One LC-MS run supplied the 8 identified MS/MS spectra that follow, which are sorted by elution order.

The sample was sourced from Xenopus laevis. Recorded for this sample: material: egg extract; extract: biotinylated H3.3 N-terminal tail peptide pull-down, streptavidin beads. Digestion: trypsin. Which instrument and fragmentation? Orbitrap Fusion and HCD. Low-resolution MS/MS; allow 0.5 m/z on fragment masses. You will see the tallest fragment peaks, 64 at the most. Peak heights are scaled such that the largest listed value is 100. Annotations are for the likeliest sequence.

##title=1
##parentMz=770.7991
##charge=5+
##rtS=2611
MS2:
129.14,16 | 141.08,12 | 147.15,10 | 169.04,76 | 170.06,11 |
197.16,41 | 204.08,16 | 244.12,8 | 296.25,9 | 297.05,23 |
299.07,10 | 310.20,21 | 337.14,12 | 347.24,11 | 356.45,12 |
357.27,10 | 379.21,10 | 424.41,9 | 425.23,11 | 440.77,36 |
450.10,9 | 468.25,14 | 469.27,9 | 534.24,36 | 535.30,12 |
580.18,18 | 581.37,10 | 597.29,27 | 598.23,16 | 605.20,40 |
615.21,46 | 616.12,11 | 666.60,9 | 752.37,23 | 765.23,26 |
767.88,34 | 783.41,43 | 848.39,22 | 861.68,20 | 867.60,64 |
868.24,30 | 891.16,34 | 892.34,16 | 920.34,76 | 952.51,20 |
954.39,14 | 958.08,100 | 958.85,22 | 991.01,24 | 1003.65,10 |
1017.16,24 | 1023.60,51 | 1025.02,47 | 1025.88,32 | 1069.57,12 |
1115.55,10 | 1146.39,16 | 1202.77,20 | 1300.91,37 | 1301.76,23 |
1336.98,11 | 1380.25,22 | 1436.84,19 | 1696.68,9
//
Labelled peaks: 958.08 y29(3+), 169.04 b2-17, 920.34 y28(3+), 867.60 y26(3+), 1023.60 y31(3+), 1025.02 y21(2+), 615.21 b6, 783.41 b8, 605.20 y7, 1300.91 y26(2+), 440.77 b9(2+), 534.24 y6, 891.16 y27(3+), 597.29 b6-18, 765.23 b8-18, 991.01 y30(3+), 297.05 b3-17, 752.37 y8, 848.39 y18(2+), 1202.77 y24(2+) or b24-18(2+), 1146.39 y23(2+), 129.14 y1-18, 204.08 y2, 954.39 y10, 1069.57 y11, 535.30 y6 M+1, 616.12 b6 M+1, 425.23 b4-18, 147.15 y1, 296.25 b3-18
Suggested sequence: QGQETAPAPVLSAPVLNKPKKPLGSGNTDDSFAGGSEGK (high)

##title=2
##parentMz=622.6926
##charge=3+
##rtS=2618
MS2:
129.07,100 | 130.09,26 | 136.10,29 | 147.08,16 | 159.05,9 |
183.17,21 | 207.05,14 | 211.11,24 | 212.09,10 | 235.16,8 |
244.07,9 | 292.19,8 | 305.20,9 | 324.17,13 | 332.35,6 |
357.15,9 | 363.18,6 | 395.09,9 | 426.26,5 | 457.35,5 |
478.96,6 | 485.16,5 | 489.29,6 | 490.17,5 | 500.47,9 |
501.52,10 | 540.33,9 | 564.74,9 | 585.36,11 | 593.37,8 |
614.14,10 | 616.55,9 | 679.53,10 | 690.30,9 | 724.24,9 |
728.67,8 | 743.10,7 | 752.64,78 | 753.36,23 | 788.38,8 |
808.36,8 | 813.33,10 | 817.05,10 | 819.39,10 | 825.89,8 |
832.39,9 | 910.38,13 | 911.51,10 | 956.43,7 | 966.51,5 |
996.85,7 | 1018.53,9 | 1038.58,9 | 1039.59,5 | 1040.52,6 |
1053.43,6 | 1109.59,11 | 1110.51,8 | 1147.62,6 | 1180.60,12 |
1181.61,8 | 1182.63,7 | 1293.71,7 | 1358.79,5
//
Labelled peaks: 129.07 y1-18, 752.64 y13(2+), 136.10 imm. Y, 147.08 y1, 207.05 a2, 910.38 y7, 1180.60 y10, 1109.59 y9, 357.15 y3, 1038.58 y8, 1110.51 y9 M+1, 235.16 b2, 1181.61 y10 M+1, 956.43 b9, 1293.71 y11, 478.96 b9(2+), 363.18 b3, 1039.59 y8 M+1
Suggested sequence: AYKPLIAAQYSRFPIK (very high)

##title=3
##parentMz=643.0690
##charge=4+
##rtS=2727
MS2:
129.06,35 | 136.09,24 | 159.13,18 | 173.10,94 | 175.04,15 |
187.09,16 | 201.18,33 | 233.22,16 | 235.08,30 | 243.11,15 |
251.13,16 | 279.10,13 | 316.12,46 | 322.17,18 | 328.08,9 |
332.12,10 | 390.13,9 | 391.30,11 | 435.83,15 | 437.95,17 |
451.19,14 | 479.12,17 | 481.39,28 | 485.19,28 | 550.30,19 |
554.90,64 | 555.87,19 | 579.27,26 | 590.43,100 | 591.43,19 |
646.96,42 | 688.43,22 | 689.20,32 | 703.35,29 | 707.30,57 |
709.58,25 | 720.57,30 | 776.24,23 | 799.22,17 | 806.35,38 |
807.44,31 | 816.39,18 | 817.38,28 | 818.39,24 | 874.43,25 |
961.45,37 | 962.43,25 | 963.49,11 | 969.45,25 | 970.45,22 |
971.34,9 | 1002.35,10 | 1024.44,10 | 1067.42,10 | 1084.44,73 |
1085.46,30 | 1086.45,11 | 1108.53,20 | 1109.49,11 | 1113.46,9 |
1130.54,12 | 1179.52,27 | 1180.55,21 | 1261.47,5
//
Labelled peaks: 590.43 y11(2+), 554.90 y10(2+), 316.12 y5(2+), 646.96 y12(2+), 961.45 y9, 129.06 y1-18, 720.57 y13(2+), 481.39 y9(2+), 817.38 y7, 1179.52 y11, 874.43 y8, 962.43 y9 M+1, 688.43 y6, 1180.55 y11 M+1, 1108.53 y10, 1130.54 b10, 1109.49 y10 M+1, 1002.35 b9, 1113.46 b10-17
Suggested sequence: KVEEDDTANQFIAFSGEGQSLRK (high)

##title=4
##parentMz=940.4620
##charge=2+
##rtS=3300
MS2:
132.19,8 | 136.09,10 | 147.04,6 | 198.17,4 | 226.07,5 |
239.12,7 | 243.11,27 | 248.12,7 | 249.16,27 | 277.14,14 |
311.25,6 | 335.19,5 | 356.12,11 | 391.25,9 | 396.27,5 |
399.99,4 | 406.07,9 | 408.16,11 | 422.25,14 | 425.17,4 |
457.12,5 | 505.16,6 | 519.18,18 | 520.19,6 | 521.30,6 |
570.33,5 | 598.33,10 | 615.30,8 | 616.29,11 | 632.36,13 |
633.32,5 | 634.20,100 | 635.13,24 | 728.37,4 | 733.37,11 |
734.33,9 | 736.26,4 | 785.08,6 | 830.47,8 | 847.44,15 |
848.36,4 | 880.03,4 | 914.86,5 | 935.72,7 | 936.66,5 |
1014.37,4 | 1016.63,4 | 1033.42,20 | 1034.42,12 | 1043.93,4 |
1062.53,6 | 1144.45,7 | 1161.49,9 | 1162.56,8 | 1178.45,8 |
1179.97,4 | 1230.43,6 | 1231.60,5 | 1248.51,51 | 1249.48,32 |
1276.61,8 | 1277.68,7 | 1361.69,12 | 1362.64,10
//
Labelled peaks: 634.20 y6, 1248.51 y11, 1249.48 y11 M+1, 249.16 a2, 635.13 y6 M+1, 1033.42 y9 or b8, 519.18 b4, 847.44 b7 or y8, 422.25 y4, 277.14 b2, 632.36 b5, 1361.69 y12, 616.29 y6-18, 733.37 y7, 136.09 imm. Y, 1362.64 y12 M+1, 391.25 b3, 1161.49 y10, 1162.56 y10 M+1, 615.30 b5-17, 248.12 y2, 1144.45 y10-17, 147.04 y1, 335.19 y3, 633.32 b5 M+1
Suggested sequence: LYNQISQWNVPDSSTK (very high)

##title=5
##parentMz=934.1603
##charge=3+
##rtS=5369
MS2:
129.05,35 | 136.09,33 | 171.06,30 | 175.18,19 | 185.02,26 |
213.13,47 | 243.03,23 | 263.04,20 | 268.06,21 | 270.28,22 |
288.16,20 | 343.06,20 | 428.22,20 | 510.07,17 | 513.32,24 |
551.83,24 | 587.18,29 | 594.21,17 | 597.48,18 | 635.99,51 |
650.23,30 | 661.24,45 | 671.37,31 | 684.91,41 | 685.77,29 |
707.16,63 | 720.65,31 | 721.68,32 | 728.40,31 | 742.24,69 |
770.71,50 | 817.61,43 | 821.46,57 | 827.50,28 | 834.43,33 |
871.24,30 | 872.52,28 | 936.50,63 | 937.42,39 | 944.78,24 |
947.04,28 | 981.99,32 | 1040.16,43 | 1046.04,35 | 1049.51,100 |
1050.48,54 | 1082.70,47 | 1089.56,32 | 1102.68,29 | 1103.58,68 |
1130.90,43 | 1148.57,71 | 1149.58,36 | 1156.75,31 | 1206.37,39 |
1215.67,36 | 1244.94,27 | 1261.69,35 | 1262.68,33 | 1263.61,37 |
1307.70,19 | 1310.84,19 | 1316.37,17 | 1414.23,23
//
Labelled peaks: 1049.51 y9, 1148.57 y10, 936.50 y8, 821.46 y7, 1050.48 y9 M+1, 770.71 b16(2+), 937.42 y8 M+1, 1215.67 b12, 1149.58 y10 M+1, 1261.69 y11, 1262.68 y11 M+1, 171.06 b2, 650.23 y5, 1102.68 y21-18(2+), 872.52 a9, 270.28 y2-18, 268.06 b3, 288.16 y2, 175.18 y1
Suggested sequence: AVPDPVHSPVSEGPAVLVLDNGSFQLR (very high)

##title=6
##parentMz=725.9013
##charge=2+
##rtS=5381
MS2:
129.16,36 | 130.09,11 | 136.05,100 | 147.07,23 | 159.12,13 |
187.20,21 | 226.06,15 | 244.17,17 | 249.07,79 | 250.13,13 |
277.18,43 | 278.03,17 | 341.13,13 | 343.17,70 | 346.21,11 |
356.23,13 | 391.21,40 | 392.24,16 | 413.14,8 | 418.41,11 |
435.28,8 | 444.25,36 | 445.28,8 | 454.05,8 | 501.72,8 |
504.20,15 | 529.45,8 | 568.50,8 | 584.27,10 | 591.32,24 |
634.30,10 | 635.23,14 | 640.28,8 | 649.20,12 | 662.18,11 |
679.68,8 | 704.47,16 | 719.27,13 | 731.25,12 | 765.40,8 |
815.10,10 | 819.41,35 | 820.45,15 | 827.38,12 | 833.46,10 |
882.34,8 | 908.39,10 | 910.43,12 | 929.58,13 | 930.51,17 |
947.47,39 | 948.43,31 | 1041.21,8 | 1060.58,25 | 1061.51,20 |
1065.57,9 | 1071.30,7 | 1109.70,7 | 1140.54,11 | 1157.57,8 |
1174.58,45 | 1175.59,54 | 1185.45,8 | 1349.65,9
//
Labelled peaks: 136.05 imm. Y, 249.07 a2, 343.17 y3, 1174.58 y10, 277.18 b2, 391.21 b3, 947.47 y8, 129.16 y1-18, 444.25 y4, 819.41 y7, 1060.58 y9, 591.32 y5, 147.07 y1, 1061.51 y9 M+1, 704.47 y6, 820.45 y7 M+1, 504.20 b4, 1157.57 y10-17, 445.28 y4 M+1
Suggested sequence: LYNLQDLFTPVK (very high)

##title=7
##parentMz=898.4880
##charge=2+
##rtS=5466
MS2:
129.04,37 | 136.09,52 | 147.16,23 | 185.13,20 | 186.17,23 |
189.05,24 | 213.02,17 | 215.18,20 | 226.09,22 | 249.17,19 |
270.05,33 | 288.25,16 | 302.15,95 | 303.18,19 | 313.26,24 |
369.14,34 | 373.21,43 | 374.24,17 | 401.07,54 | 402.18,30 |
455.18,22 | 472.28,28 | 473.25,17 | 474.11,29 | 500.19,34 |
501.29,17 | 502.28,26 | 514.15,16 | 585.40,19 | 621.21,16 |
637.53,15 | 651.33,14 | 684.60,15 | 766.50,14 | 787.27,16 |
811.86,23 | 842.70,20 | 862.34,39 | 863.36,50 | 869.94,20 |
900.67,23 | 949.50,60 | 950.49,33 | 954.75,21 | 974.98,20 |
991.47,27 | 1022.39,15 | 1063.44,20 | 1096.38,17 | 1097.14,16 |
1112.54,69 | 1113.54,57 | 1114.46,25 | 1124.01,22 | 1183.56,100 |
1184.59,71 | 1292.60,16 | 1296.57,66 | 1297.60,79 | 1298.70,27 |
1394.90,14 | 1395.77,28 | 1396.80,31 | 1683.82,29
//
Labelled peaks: 1183.56 y10, 302.15 b3, 1184.59 y10 M+1, 1112.54 y9, 1296.57 y11, 949.50 y8, 1113.54 y9 M+1, 401.07 b4, 136.09 imm. Y, 373.21 a4, 862.34 y7, 129.04 y1-18, 500.19 b5, 950.49 y8 M+1, 1396.80 y12 M+1, 1395.77 y12, 472.28 a5 or y4-18, 189.05 b2, 147.16 y1, 585.40 a6, 684.60 b7, 637.53 y5
Suggested sequence: MGLVVIAYSPQFETLK (very high)

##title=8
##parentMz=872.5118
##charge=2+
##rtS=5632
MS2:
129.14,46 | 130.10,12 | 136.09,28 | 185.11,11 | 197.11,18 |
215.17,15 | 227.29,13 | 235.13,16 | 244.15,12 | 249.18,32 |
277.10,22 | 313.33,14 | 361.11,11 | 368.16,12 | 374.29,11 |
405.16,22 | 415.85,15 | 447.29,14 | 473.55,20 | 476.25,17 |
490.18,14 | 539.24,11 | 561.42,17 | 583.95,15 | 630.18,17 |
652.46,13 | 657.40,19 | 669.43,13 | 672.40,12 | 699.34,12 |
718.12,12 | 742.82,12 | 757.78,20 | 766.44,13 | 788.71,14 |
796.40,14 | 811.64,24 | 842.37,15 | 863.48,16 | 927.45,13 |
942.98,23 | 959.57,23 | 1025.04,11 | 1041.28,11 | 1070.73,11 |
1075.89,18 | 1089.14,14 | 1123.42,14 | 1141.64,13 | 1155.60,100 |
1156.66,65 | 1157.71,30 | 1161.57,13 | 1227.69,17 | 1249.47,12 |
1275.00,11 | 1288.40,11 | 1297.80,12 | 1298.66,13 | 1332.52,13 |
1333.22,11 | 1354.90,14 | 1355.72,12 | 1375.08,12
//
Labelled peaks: 1155.60 y11, 1156.66 y11 M+1, 249.18 a2, 959.57 y9, 277.10 b2, 561.42 a6, 863.48 prec-18(2+), 447.29 b4, 490.18 a5, 1354.90 y14, 1297.80 y13, 1355.72 y14 M+1
Suggested sequence: YIIGAAPVAYGLPVALR (high)